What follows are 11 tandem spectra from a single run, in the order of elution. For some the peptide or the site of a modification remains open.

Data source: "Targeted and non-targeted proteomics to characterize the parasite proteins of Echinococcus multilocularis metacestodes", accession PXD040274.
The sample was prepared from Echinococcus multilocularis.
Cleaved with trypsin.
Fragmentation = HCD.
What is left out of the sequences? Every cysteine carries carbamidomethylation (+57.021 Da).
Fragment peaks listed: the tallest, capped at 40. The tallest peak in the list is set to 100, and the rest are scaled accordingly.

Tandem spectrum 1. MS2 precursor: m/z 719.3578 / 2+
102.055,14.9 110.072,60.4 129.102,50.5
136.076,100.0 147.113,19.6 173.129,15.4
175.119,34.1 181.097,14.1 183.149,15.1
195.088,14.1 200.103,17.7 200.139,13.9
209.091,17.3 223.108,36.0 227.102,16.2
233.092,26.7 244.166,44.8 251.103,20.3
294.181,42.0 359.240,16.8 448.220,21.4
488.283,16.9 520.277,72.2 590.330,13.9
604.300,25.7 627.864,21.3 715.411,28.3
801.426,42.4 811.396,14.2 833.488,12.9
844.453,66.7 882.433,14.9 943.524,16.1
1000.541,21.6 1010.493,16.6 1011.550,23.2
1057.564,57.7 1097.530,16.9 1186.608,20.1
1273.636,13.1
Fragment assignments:
- 102.055: imm. E
- 136.076: imm. Y
- 175.119: y(1)
- 223.108: a(2)
- 233.092: b(2)-H2O
- 251.103: b(2)
- 359.240: y(3)
- 488.283: y(4)
- 520.277: y(10)-H2O++
- 715.411: y(6)
- 844.453: y(7)
- 943.524: y(8)
- 1000.541: y(9)
- 1057.564: y(10)
- 1186.608: y(11)
- 1273.636: y(12)
Peptide call: YSEGGVENLELAR with an M+1 precursor
P(correct): 0.99
Modified residues: none
Backbone bonds with an ion: 10 of 12
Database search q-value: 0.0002

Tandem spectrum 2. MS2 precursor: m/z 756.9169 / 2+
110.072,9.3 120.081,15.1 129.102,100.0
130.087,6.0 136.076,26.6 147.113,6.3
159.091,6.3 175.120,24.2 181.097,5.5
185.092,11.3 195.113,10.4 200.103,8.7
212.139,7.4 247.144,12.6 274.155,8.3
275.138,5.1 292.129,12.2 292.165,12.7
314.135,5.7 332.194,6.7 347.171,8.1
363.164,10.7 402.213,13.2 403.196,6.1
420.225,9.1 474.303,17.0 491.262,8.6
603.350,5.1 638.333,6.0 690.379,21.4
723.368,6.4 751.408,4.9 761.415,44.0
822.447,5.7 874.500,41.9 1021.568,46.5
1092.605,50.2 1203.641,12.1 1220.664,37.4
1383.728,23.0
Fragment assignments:
- 120.081: imm. F
- 136.076: imm. Y
- 175.120: y(1)
- 200.103: internal QA
- 274.155: b(2)-H2O
- 275.138: b(2)-NH3
- 292.129: internal YQ
- 292.165: b(2)
- 347.171: internal QAF
- 363.164: internal YQA
- 402.213: b(3)-H2O
- 403.196: b(3)-NH3
- 420.225: b(3)
- 474.303: y(4)
- 491.262: b(4)
- 603.350: y(5)
- 638.333: b(5)
- 690.379: y(6)
- 751.408: b(6)
- 761.415: y(7)
- 822.447: b(7)
- 874.500: y(8)
- 1021.568: y(9)
- 1092.605: y(10)
- 1203.641: y(11)-NH3
- 1220.664: y(11)
- 1383.728: y(12)
Peptide call: KYQAFLASESVIR with an M+1 precursor
P(correct): 0.99
Modified residues: none
Backbone bonds with an ion: 10 of 12
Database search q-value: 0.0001

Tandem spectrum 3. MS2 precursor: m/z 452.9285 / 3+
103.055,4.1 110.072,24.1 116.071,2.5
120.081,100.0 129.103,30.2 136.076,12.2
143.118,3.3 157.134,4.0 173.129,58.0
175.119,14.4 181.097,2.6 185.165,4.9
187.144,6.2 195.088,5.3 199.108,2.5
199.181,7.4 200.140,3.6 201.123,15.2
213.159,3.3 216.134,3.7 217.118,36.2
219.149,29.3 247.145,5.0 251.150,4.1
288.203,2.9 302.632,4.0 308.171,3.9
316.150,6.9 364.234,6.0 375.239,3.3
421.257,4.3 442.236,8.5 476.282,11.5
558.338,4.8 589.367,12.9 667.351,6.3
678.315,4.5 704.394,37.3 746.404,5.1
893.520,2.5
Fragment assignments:
- 110.072: imm. H
- 120.081: imm. F
- 173.129: internal LS-CO
- 185.165: internal VL-CO
- 195.088: internal HG
- 199.108: y(2)-H2O
- 201.123: internal LS
- 213.159: internal VL
- 216.134: internal SK
- 217.118: y(2)
- 219.149: a(2)
- 247.145: b(2)
- 251.150: internal LH
- 308.171: internal LHG
- 364.234: internal LLH
- 421.257: internal LLHG
- 442.236: y(9)++
- 746.404: y(8)
Peptide call: FVLLHGLSGSKPT with an M+1 precursor
P(correct): 0.60

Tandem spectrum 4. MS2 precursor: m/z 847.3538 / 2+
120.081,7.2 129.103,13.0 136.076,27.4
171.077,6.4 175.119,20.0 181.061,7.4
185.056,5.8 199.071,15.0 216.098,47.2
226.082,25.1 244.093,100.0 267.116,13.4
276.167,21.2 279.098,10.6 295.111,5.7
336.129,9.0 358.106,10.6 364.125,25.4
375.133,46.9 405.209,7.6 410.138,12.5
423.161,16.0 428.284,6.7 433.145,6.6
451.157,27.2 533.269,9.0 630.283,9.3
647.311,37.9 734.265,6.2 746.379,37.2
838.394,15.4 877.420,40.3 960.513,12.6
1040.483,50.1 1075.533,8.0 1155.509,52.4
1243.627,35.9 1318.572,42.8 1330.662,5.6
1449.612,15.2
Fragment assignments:
- 136.076: imm. Y
- 175.119: y(1)
- 216.098: a(2)
- 226.082: b(2)-H2O
- 244.093: b(2)
- 267.116: internal MY-CO
- 276.167: y(2)
- 279.098: internal YD
- 295.111: internal MY
- 358.106: b(3)-NH3
- 375.133: b(3)
- 405.209: y(3)
- 410.138: internal MYD
- 533.269: y(4)
- 630.283: y(5)-NH3
- 647.311: y(5)
- 746.379: y(6)
- 877.420: y(7)
- 1040.483: y(8)
- 1155.509: y(9)
- 1318.572: y(10)
- 1449.612: y(11)
Peptide call: NEMYDYMVNQETR with an M+1 precursor
P(correct): 0.99
Modified residues: none
Backbone bonds with an ion: 11 of 12
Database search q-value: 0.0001

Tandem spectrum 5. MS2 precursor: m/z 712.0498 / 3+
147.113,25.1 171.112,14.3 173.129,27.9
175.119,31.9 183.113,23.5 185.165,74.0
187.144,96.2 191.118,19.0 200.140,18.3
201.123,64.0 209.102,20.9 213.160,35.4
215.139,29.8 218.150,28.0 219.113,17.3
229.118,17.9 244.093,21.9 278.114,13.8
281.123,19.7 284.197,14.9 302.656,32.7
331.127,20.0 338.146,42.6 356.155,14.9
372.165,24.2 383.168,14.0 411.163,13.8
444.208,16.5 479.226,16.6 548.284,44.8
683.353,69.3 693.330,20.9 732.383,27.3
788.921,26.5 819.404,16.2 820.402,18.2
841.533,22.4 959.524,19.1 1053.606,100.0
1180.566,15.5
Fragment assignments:
- 173.129: a(2)
- 175.119: y(1)
- 183.113: b(2)-H2O
- 201.123: b(2)
- 284.197: internal LIG
- 331.127: internal SEN
- 411.163: internal GTDH
- 444.208: b(4)
- 732.383: y(13)++
- 788.921: y(14)++
- 841.533: y(7)
- 1053.606: y(9)
Peptide call: LSENLIGTDHPDAQQIIIR with an M+1 precursor
P(correct): 0.90
Modified residues: none
Backbone bonds with an ion: 7 of 18
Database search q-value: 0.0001

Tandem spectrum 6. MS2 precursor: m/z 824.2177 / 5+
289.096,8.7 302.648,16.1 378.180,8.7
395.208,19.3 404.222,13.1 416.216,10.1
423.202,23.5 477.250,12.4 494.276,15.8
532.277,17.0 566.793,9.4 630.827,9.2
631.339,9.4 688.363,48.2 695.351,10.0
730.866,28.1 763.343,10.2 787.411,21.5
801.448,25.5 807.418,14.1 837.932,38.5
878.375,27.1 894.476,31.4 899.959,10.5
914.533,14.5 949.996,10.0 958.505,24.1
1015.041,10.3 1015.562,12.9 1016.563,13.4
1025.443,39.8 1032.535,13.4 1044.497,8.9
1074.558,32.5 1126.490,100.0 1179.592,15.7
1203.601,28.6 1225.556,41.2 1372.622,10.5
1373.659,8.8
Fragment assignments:
- 378.180: y(3)-NH3
- 395.208: y(3)
- 404.222: y(7)++
- 566.793: y(10)++
- 630.827: y(11)++
- 695.351: y(12)++
- 730.866: y(13)++
- 787.411: y(14)++
- 807.418: y(7)
- 837.932: y(15)++
- 894.476: y(16)++
- 899.959: b(17)++
- 949.996: y(17)-NH3++
- 958.505: y(17)++
- 1015.041: y(18)++
Peptide call: LLESSDKHALLSFGDGQCQLQLTLAEQPIDRGQAYGR with an M+2 precursor
P(correct): 0.60
Lower-ranked matches: LLESSDKHALLSFGDGQCQ(deam)LQLTLAEQPIDRGQAYGR with an M+1 precursor [0.25]; LLESSDKHALLSFGDGQ(deam)CQLQLTLAEQPIDRGQAYGR with an M+1 precursor [0.05]
Deamidation and a 13C precursor both add about 1 Da.

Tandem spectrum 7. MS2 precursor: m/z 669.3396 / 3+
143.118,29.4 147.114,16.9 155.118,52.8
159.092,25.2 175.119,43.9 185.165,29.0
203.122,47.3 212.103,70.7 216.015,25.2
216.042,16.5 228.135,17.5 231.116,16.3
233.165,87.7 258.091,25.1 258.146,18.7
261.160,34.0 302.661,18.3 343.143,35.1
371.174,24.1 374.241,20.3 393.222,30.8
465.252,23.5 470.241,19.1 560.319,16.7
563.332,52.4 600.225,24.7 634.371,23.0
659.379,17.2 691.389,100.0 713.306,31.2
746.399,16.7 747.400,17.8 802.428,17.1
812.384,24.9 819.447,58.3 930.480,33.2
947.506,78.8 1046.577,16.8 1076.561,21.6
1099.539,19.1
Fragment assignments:
- 175.119: y(1)
- 203.122: a(2)
- 231.116: b(2)
- 343.143: internal MPN
- 371.174: internal PCL
- 393.222: y(3)
- 470.241: internal PCLV
- 563.332: y(5)
- 634.371: y(6)
- 691.389: y(7)
- 802.428: y(8)-NH3
- 819.447: y(8)
- 930.480: y(9)-NH3
- 947.506: y(9)
- 1046.577: y(10)
Peptide call: VMPNM(ox)PCLVQQGAGIFAR with an M+1 precursor
P(correct): 0.85
Modified residues: oxidation on M5
Backbone bonds with an ion: 9 of 17
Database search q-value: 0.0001

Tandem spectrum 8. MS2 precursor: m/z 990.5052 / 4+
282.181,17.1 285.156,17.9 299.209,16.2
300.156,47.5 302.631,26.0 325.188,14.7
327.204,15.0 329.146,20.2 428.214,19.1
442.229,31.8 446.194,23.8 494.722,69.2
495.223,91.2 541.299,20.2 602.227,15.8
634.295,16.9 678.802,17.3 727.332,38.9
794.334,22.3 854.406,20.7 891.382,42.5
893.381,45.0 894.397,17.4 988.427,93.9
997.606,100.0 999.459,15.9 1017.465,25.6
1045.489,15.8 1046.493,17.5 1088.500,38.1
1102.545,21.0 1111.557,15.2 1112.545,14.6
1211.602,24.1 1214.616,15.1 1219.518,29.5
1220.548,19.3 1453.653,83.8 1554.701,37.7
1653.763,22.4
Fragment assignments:
- 299.209: a(4)
- 300.156: internal ALD
- 325.188: internal PNL
- 327.204: b(4)
- 442.229: b(5)
- 541.299: b(6)
- 678.802: y(11)++
- 727.332: y(12)++
- 854.406: y(7)
- 999.459: y(8)-H2O
- 1017.465: y(8)
- 1088.500: y(9)
- 1453.653: y(12)
- 1554.701: y(13)
- 1653.763: y(14)
Peptide call: AAALDVIDSDLTTGPLKDAPNLIVTPHMAYYSENSVR with an M+1 precursor
P(correct): 0.85
Modified residues: none
Backbone bonds with an ion: 10 of 36
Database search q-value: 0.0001

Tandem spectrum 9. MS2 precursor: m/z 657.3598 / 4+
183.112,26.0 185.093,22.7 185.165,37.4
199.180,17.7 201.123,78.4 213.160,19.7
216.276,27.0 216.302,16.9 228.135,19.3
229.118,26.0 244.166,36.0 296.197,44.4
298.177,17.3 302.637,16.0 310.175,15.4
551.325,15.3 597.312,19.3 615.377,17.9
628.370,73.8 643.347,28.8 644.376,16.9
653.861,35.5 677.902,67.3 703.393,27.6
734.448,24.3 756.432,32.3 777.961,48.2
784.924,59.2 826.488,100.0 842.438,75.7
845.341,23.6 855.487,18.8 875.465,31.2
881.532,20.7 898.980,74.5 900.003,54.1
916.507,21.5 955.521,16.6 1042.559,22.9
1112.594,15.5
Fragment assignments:
- 183.112: b(2)-H2O
- 201.123: b(2)
- 296.197: b(3)-H2O
- 597.312: y(11)++
- 653.861: y(12)++
- 703.393: y(13)++
- 784.924: y(14)++
- 842.438: y(15)++
- 955.521: y(17)++
- 1042.559: y(19)++
Peptide call: LSLVESSILDYVINLHGAQANGRR with an M+1 precursor
P(correct): 0.90
Modified residues: none
Backbone bonds with an ion: 8 of 23
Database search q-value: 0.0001

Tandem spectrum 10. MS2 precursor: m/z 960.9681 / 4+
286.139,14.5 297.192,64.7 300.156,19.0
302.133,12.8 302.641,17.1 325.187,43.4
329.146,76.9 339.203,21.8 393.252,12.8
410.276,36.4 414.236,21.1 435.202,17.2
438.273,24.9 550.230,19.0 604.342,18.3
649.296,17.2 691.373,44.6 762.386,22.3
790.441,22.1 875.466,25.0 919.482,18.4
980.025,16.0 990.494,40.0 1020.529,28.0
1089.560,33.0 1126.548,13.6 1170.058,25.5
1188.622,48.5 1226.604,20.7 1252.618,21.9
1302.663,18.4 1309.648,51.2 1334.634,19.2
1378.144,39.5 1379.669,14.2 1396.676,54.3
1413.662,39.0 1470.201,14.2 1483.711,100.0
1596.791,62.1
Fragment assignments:
- 286.139: internal VDA
- 300.156: internal DAL
- 302.133: internal SVD
- 329.146: b(3)
- 604.342: y(6)
- 691.373: y(7)
- 790.441: y(8)
- 919.482: y(9)
- 1020.529: y(10)
- 1126.548: y(20)++
- 1170.058: y(21)++
- 1188.622: y(12)
- 1226.604: y(22)++
- 1302.663: y(13)
- 1334.634: y(24)++
- 1378.144: y(25)++
- 1413.662: y(26)++
- 1470.201: y(27)++
Peptide call: VDNLSSVDALASSELSTFFCHEKNPATEVSGTALSR with an M+1 precursor
P(correct): 0.90
Modified residues: only the fixed ones
Backbone bonds with an ion: 15 of 35
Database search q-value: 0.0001

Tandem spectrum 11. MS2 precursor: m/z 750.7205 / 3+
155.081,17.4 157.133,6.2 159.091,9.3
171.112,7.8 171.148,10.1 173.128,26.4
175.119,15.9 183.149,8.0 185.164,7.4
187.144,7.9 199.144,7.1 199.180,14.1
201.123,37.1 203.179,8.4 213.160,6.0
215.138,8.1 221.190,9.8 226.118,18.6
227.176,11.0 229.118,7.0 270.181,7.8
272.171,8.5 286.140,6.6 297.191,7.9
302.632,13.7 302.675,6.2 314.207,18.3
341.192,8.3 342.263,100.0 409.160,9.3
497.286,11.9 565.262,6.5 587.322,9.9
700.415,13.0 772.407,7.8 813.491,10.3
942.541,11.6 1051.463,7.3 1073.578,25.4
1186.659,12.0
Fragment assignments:
- 171.148: a(2)
- 199.144: b(2)
- 201.123: y(2)-NH3
- 270.181: b(3)
- 565.262: y(5)
- 1051.463: y(9)
Peptide call: VVALISALDMALEELDSMEAK with an M+2 precursor
P(correct): 0.60